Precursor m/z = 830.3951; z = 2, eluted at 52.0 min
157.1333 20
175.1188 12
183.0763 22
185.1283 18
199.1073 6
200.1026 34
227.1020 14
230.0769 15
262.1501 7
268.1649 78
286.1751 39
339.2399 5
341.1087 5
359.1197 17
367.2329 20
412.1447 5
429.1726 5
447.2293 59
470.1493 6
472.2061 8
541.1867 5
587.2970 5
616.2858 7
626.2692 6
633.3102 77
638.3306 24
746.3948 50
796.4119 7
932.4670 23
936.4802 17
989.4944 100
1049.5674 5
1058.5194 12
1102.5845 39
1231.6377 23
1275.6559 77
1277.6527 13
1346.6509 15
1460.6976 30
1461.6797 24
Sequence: AQNDQ(+0.98)LGWLWGQSR (99%)
Modifications: deamidation on Q5 | Elemental formula: C73H106N22O23 | Monoisotopic mass: 1658.7801 Da | Mass error: -2.7 ppm | Backbone bonds with an ion: 11 of 13
Annotation:
157.1333 20 ?
175.1188 12 y1
183.0763 22 b2-NH3
185.1283 18 ?
199.1073 6 ?
200.1026 34 b2
227.1020 14 ?
230.0769 15 ND internal
262.1501 7 y2
268.1649 78 ?
286.1751 39 ?
339.2399 5 ?
341.1087 5 ?
359.1197 17 NDQ(+0.98) internal
367.2329 20 ?
412.1447 5 b4-NH3
429.1726 5 b4
447.2293 59 y4
470.1493 6 ?
472.2061 8 NDQ(+0.98)L internal
541.1867 5 b5-NH3
587.2970 5 ?
616.2858 7 y5-NH3
626.2692 6 ?
633.3102 77 y5
638.3306 24 ?
746.3948 50 y6
796.4119 7 ?
932.4670 23 y7
936.4802 17 ?
989.4944 100 y8
1049.5674 5 ?
1058.5194 12 ?
1102.5845 39 y9
1231.6377 23 y10
1275.6559 77 ?
1277.6527 13 ?
1346.6509 15 y11
1460.6976 30 y12
1461.6797 24 ?

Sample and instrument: This sample is of Homo sapiens origin. The peptides come from proteins digested with trypsin. Fragmentation by HCD.